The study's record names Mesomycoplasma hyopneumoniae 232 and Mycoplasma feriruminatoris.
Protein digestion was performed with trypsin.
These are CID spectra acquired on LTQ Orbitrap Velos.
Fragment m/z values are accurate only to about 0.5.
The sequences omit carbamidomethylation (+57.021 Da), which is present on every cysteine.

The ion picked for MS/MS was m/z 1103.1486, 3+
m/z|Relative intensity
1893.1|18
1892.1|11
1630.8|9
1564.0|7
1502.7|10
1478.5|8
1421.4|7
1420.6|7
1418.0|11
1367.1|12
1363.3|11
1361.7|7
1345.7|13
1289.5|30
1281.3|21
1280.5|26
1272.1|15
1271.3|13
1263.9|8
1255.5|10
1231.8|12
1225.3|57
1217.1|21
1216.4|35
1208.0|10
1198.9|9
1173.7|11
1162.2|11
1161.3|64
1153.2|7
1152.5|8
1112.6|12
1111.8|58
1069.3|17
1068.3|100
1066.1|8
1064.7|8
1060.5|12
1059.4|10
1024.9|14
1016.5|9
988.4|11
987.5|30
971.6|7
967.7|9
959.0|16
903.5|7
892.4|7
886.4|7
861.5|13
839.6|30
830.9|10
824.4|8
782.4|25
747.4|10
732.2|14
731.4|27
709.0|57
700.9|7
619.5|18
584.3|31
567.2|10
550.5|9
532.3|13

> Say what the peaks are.
532.3 y4 | 567.2 b5-NH3 | 584.3 b5 | 619.5 y5 | 709.0 y12^2 | 731.4 b6 | 732.2 b6+i | 747.4 y6 | 782.4 y13^2 | 839.6 y14^2 | 861.5 y7 | 903.5 y15^2 | 967.7 y16^2 | 971.6 y8-H2O | 987.5 b8 | 988.4 b8+i | 1024.9 y17^2 | 1066.1 y27^3 | 1068.3 y18^2 | 1111.8 y19^2 | 1161.3 y20^2 | 1173.7 b10 | 1216.4 y21-H2O^2 | 1225.3 y21^2 | 1272.1 b22-H2O^2 | 1281.3 b22^2 | 1289.5 y22^2 | 1420.6 y24^2 | 1502.7 b13 | 1564.0 y13 | 1630.8 b14

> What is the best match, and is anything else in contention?
[-17.0265]-QNQDDFQQVSSNQQNFGQNQQNQSGYHR 0.99

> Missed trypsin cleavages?
No site was missed.

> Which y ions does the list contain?
y4, y5, y6, y7, y12, y13, y14, y15, y16, y17, y18, y19, y20, y21, y22, y24 and y27.

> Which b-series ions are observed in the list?
b5, b6, b8, b10, b13, b14 and b22.

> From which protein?
Small ribosomal subunit protein bS6 (rpsF, Q600Z6, Mesomycoplasma hyopneumoniae), residues 158 to 185.